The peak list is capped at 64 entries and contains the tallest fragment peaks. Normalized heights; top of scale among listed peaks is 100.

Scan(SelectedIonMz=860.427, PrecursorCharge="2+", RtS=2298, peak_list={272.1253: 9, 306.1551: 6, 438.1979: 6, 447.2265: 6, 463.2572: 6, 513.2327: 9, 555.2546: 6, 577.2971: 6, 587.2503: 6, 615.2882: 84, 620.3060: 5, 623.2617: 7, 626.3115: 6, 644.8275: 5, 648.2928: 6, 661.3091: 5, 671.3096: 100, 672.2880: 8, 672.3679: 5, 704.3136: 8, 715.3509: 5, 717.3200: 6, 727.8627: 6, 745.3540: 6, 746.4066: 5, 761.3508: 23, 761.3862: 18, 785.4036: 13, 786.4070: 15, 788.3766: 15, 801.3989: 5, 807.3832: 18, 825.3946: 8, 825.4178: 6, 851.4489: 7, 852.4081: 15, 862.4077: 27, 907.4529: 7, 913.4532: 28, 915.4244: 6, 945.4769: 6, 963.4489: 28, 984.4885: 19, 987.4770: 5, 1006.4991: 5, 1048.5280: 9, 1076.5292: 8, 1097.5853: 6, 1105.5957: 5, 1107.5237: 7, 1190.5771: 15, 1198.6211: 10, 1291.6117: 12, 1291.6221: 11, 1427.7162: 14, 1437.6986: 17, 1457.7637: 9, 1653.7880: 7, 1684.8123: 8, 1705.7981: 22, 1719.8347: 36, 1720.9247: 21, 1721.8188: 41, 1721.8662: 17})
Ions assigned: [(272.1253, "int. VDG"), (306.1551, "y2"), (615.2882, "y5"), (623.2617, "b6"), (785.4036, "y7"), (807.3832, "b8"), (913.4532, "y8"), (984.4885, "y9"), (1048.5280, "b10"), (1097.5853, "y10"), (1198.6211, "y11"), (1719.8347, "precursor")]
Best hit: YVDGSTLAQLGPPDMR
P(correct): 99%
Modified residues: none; Bond coverage: 8 of 15; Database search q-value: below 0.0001; Protein: 1-deoxy-D-xylulose 5-phosphate reductoisomerase (dxr, B8GWR7); Measured neutral mass: 1718.839 Da

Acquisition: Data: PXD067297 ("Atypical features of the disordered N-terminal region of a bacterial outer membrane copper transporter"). The sample originates from Caulobacter vibrioides NA1000. Recorded for this sample: strain: NA1000; medium: PYE. The proteins underwent trypsin digestion. Spectra were acquired on timsTOF Pro.